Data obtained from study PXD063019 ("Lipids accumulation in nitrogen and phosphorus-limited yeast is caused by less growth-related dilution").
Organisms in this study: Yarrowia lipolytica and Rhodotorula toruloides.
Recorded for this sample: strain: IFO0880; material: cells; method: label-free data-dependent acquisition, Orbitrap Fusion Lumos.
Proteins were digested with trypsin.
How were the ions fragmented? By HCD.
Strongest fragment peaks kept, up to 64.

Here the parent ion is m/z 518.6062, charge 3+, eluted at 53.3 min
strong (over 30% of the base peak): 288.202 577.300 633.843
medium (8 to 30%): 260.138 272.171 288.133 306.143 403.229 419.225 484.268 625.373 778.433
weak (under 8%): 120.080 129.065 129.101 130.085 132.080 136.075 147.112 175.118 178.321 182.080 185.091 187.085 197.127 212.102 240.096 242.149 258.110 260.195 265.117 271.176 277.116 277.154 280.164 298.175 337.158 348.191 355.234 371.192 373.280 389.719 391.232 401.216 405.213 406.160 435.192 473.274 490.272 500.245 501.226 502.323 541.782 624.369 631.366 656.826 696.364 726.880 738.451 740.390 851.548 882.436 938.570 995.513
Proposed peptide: TWIADARPELEPR - very high, 99%
Assignments: 175.12 -> y1, 272.17 -> y2, 740.39 -> y6, 484.27 -> y8(2+), 541.78 -> y9(2+), 633.84 -> y11(2+), 726.88 -> y12(2+), 288.13 -> b2, 401.22 -> b3, 577.30 -> b10(2+), 260.14 -> a2, 371.19 -> internal IADA